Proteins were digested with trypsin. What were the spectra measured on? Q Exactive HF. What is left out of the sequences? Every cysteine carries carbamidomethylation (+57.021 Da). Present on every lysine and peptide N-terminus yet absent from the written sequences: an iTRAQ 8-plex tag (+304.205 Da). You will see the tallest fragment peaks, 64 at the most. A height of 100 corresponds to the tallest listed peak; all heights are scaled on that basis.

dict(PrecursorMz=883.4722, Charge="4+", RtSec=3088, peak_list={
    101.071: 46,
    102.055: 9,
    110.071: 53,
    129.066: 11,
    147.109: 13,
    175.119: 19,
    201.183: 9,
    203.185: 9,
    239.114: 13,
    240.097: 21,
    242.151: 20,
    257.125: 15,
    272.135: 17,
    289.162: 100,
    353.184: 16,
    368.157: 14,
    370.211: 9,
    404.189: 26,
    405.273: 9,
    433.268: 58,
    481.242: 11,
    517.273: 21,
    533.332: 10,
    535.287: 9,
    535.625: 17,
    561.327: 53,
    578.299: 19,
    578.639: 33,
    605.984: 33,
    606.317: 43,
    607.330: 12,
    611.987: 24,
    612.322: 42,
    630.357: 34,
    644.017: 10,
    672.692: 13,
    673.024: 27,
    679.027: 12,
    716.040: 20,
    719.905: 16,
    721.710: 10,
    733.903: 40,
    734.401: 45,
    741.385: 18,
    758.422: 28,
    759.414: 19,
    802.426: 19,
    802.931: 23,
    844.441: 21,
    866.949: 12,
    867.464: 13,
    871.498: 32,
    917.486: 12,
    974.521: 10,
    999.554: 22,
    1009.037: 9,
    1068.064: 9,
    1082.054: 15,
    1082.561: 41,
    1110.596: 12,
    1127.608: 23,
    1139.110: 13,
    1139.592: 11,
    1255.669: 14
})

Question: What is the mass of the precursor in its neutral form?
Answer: 3529.860 Da, which is the difference m/z − 1.00728 multiplied by 4.

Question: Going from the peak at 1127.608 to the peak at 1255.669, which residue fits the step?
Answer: Taking the difference yields 128.061, in agreement with glutamine (Q), residue mass 128.059.

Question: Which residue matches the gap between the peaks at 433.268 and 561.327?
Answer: The peaks are 128.059 apart, matching glutamine (Q) with residue mass 128.059.

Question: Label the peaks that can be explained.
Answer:
ion	m/z
y1+ +R	175.119
y2+ +N	289.162
y3+ +D	404.189
y4+ +L	517.273
y5+ +L	630.357
y6+ +Q	758.422
y7+ +L	871.498
y8+ +Q	999.554
y9+ +Q	1127.608
y10+ +Q	1255.669
y18++	1082.561
b1+ +Q	433.268
b2+ +Q	561.327
b5+ +PAD	844.441
b9++	607.330
b12++ +PGV	733.903
b13++ +H	802.426
b13+++	535.287
b14++ +E	866.949
b14+++	578.299
b15++ +T	917.486
b15+++	611.987
b18++ +LSE	1082.054
b18+++	721.710
b19+++ +I	759.414
y2-NH3+	272.135
y6-NH3+	741.385
y9-NH3+	1110.596
b17-NH3++	1009.037
a1+	405.273
a2+	533.332
internal IQ	242.151
internal QQ	257.125
internal HET	368.157
internal HETL	481.242
immonium Q	101.071
immonium E	102.055
immonium H	110.071
b13+++ 13C	535.625
b15+++ 13C	612.322
b12++ 13C	734.401
b13++ 13C	802.931

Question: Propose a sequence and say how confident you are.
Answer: QQPADAAARPGVHETLSEIQQQLQLLDNR
Probability correct: 0.99

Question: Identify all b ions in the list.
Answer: b1, b2, b5, b9, b12, b13, b14, b15, b18 and b19.

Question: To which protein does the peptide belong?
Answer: EMILIN-1 (A0A8C2RKQ7), residues 226 to 254; number of other genes with the same peptide: 1.

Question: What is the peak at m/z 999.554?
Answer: The peak at m/z 999.554 belongs to y8+, i.e. the last 8 residues (QLQLLDNR), charge 1+.

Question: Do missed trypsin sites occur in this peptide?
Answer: No, none.